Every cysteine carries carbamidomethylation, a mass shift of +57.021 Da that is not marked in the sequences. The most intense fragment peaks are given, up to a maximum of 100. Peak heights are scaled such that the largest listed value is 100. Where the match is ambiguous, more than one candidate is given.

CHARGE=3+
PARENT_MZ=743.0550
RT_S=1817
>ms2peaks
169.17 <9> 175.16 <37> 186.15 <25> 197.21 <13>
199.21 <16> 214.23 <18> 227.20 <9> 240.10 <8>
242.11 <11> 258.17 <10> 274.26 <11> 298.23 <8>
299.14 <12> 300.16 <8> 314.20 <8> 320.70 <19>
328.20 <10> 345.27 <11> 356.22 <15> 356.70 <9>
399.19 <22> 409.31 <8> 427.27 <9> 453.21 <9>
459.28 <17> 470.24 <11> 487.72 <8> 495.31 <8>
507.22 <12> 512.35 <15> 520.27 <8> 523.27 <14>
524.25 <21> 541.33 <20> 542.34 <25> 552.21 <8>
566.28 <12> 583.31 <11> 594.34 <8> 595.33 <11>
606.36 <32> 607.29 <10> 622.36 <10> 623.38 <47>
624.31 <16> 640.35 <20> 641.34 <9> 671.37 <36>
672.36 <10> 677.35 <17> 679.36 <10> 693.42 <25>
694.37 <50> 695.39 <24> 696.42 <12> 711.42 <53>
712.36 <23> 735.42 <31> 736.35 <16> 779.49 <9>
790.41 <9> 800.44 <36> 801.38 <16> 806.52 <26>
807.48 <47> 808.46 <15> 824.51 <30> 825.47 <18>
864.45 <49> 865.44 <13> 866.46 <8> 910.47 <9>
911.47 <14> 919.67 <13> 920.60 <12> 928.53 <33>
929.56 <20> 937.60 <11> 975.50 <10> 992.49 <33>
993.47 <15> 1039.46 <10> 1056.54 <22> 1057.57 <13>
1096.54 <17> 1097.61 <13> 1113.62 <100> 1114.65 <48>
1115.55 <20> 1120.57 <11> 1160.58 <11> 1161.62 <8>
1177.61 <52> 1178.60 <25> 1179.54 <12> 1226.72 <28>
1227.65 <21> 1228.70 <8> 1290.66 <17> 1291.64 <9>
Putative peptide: QIANNVAIIIGQQEEM[Oxidation]NAVR (0.99)
Modified residues: oxidation on M16; Elemental formula: C93H159N29O32S; Monoisotopic mass: 2226.1427 Da; Precursor mass error: +0.2 ppm; Matched intensity: 49%; Order taken from the database: Q1-I2, A3-N4
Interpreted peaks:
* 175.16 = y1
* 274.26 = y2
* 345.27 = y3
* 459.28 = y4
* 606.36 = y5
* 735.42 = y6
* 864.45 = y7
* 992.49 = y8
* 1120.57 = y9
* 1177.61 = y10
* 1290.66 = y11
* 242.11 = b2
* 427.27 = b4
* 541.33 = b5
* 640.35 = b6
* 711.42 = b7
* 824.51 = b8
* 937.60 = b9
* 328.20 = y3-17
* 975.50 = y8-17
* 409.31 = b4-18
* 523.27 = b5-18
* 524.25 = b5-17
* 622.36 = b6-18
* 623.38 = b6-17
* 694.37 = b7-17
* 806.52 = b8-18
* 807.48 = b8-17
* 214.23 = a2
* 693.42 = b7-18 or y12-18^2
* 607.29 = y5 isotope
* 624.31 = b6-17 isotope
* 641.34 = b6 isotope
* 695.39 = b7-17 isotope
* 712.36 = b7 isotope
* 736.35 = y6 isotope
* 808.46 = b8-17 isotope
* 825.47 = b8 isotope
* 865.44 = y7 isotope
* 1178.60 = y10 isotope
* 1291.64 = y11 isotope

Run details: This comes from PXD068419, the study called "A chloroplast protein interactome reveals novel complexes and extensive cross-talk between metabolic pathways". organism=Chlamydomonas reinhardtii. enzyme=trypsin. Spectra were acquired on Orbitrap Fusion Lumos. Fragment masses are of low resolution, good to about 0.5 m/z.